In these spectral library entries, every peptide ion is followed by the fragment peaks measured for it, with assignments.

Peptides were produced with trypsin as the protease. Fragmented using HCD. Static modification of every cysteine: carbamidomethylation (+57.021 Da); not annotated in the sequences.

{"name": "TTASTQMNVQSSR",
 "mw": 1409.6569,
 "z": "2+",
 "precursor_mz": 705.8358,
 "mzs": [157.0972, 159.0762, 173.0919, 175.1075, 175.1186, 185.0918, 203.1026, 204.0866, 212.1024, 227.7289, 227.7419, 230.1133, 242.1134, 256.1289, 262.1507, 274.1392, 343.1614, 349.1823, 361.1708, 426.1996, 444.2080, 477.2404, 516.7462, 551.2561, 576.3081, 590.2751, 604.7867, 687.8232, 690.3509, 696.8322, 821.3918, 932.4229, 934.4317, 949.4504, 1050.4980, 1082.5070, 1101.5117, 1120.5094, 1137.5311, 1208.5631],
 "intensities": [3.5, 4.7, 3.1, 11.8, 8.0, 32.0, 13.1, 3.5, 2.9, 5.2, 100.0, 3.0, 2.9, 16.2, 5.4, 3.6, 4.3, 16.3, 5.2, 2.9, 4.1, 14.1, 3.0, 2.8, 7.4, 4.5, 9.1, 7.1, 22.2, 11.6, 35.0, 4.6, 3.8, 25.3, 23.3, 3.0, 5.5, 3.1, 23.8, 16.2],
 "label": ["", "AS internal", "TA internal", "a2+", "y1+", "b2-H2O+", "b2+", "", "TQ-H2O internal", "", "", "TQ internal", "", "b3-H2O+", "y2+", "b3+", "b4-H2O+", "y3+", "b4+", "", "b5-H2O+", "y4+", "y9-H2O++", "", "y5+", "b6+", "y11++", "", "y6+", "p-H2O++", "y7+", "y8-NH3+", "b9+", "y8+", "y9+", "", "", "y10-NH3+", "y10+", "y11+"]}
Confidence: almost certain, 99%